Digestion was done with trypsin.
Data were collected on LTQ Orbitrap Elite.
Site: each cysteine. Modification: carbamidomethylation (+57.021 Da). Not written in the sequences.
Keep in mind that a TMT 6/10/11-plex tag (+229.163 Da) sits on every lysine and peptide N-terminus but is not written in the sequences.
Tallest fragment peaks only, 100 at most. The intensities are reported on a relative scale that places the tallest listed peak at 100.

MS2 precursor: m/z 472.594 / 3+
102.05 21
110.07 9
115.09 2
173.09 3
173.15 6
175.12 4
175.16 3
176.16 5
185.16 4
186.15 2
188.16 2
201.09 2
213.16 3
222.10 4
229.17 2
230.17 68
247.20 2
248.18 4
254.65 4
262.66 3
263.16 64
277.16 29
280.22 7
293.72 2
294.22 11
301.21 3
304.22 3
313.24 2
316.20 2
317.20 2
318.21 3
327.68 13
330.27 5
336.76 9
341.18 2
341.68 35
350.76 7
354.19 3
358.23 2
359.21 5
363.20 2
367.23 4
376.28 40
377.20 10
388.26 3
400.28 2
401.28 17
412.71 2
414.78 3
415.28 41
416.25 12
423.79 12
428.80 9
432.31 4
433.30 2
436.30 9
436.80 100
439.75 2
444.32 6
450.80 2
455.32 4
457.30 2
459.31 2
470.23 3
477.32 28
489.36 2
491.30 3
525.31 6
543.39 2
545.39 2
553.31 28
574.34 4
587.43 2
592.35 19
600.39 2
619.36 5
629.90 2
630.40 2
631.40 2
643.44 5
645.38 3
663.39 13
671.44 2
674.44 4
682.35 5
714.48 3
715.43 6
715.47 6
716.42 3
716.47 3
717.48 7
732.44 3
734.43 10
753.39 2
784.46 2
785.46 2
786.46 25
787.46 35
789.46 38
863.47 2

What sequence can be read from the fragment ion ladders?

Since the precursor at m/z 472.594 has charge 3+, its neutral mass is 1414.760 Da.

The y ions, taken from the C-terminus, build up from water plus a proton (19.018):
y1 376.28: +357.26 = K(+229.16)
y2 477.32: +101.04 = T
y3 592.35: +115.03 = D
y4 663.39: +71.04 = A
y5 734.43: +71.04 = A
y6 863.47: +129.04 = E
Subtracting the last y ion from MH+: 552.30 = a gap that fits H + W, after taking off the terminal +229.16 (order open)

Beginning at a proton (1.007), read the b ions from the N-terminus:
b1 416.25: +415.24 = W with the terminal +229.16
b2 553.31: +137.06 = H
b3 682.35: +129.04 = E
b4 753.39: +71.04 = A

The peptide that matches is WHEAADTK, with a calculated mass of 1414.761 Da.

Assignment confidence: 0.99
Assignments: y1+ = 376.28, y2+ = 477.32, y3+ = 592.35, y4+ = 663.39, y5+ = 734.43, y6+ = 863.47, b1+ = 416.25, b2+ = 553.31, b2++ = 277.16, b3+ = 682.35, b3++ = 341.68, b4+ = 753.39, b4++ = 377.20, b5++ = 412.71, b6++ = 470.23, y2-H2O+ = 459.31, y3-H2O+ = 574.34, y4-H2O+ = 645.38, a1+ = 388.26, a2+ = 525.31, immonium E = 102.05, immonium H = 110.07, intact tag = 230.17